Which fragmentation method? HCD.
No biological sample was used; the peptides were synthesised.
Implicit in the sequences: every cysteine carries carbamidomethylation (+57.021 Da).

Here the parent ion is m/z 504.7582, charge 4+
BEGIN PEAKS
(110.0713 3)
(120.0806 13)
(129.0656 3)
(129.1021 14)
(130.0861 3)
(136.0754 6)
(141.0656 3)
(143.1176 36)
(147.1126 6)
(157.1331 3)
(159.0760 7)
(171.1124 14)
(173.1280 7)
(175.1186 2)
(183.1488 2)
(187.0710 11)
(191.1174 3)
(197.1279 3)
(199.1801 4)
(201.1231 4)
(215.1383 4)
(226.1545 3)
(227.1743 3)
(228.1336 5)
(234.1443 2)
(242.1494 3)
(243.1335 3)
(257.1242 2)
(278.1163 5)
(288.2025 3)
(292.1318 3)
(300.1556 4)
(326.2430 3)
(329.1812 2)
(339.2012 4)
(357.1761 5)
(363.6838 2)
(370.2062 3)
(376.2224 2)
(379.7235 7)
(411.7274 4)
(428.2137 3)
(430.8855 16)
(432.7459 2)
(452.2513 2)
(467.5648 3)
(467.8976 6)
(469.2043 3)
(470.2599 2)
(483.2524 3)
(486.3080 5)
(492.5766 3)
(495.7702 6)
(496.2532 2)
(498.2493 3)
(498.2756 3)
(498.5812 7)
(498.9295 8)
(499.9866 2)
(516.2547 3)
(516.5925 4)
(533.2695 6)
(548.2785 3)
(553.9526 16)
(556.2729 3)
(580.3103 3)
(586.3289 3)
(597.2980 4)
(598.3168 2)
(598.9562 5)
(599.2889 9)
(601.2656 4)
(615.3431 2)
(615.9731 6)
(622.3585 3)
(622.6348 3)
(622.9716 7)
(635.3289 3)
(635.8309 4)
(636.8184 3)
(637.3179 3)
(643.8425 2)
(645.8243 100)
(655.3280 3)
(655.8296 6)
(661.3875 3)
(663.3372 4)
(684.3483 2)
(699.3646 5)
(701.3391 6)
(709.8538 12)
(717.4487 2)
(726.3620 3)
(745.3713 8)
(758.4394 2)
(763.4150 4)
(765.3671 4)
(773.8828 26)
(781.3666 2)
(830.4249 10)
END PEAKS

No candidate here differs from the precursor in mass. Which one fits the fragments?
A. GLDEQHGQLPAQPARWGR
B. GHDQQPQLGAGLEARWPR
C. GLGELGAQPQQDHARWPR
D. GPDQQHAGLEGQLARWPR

Answer: C
Totals of matched b and y ions: 3 for A, 1 for B, 18 for C and 1 for D.

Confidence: secure, 99%
Marked peaks: y1 at 175.1186 | y6++ at 411.7274 | y8++ at 533.2695 | y9++ at 597.2980 | y10++ at 645.8243 | y10+++ at 430.8855 | y11++ at 709.8538 | y12++ at 745.3713 | y13++ at 773.8828 | y13+++ at 516.2547 | y14++ at 830.4249 | y14+++ at 553.9526 | y16+++ at 615.9731 | b2 at 171.1124 | b3 at 228.1336 | b4 at 357.1761 | b5 at 470.2599 | b7 at 598.3168 | y10-H2O++ at 636.8184 | y10-NH3++ at 637.3179 | y11-NH3++ at 701.3391 | y13-NH3++ at 765.3671 | b5-H2O at 452.2513 | b7-H2O at 580.3103 | a2 at 143.1176 | a4 at 329.1812 | internal GA at 129.0656 | internal GE-CO at 159.0760 | internal GE at 187.0710 | internal EL-CO at 215.1383 | internal LGA at 242.1494 | internal EL at 243.1335 | internal QQ at 257.1242 | internal LGE at 300.1556 | internal LGAQ at 370.2062 | internal PQQD at 469.2043 | H immonium at 110.0713 | y13+++ 13C at 516.5925